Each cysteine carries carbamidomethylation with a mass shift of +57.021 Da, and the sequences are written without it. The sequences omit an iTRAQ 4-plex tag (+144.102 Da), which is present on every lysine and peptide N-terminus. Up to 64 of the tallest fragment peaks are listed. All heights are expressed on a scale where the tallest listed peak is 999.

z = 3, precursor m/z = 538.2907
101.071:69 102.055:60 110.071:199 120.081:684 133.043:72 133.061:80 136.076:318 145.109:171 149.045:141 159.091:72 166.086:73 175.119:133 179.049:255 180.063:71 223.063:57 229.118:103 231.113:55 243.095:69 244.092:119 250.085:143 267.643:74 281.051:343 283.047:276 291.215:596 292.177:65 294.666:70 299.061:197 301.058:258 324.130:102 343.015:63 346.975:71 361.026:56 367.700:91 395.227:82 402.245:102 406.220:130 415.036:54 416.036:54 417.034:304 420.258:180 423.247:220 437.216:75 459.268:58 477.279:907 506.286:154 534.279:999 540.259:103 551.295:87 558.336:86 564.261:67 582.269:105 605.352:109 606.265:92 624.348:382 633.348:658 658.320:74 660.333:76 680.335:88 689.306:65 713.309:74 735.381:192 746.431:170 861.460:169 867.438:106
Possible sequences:
1. FNQVLDQFGEK - near certain
Formula: C68[13C]6H113N17[15N]2O21
Calculated mass: 1611.8500 Da
Intensity explained: 56%
Protein: 26S proteasome non-ATPase regulatory subunit 3 (Psmd3, P14685)
Stretches of unproven order: none
Explained peaks: {"b3": 534.279, "y3": 477.279, "imm(F)": 120.081, "b4": 633.348, "y1": 291.215, "y4": 624.348, "y5-NH3": 735.381, "y2": 420.258, "whole tag": 145.109, "b5": 746.431, "b6": 861.460, "a3": 506.286, "b2": 406.220, "internal DQ": 244.092, "a4": 605.352, "y6": 867.438, "internal LD": 229.118, "y2-H2O": 402.245, "y5-H2O²⁺": 367.700, "imm(Q)": 101.071, "b1": 292.177, "imm(E)": 102.055, "y3-H2O": 459.268}

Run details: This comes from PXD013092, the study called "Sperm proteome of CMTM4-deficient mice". organism=Mus musculus. Sample conditions: material: sperm; itraq mix: Cmtm4 knockout and wild type. Protein digestion was performed with trypsin. Mass spectrometer used: Q Exactive.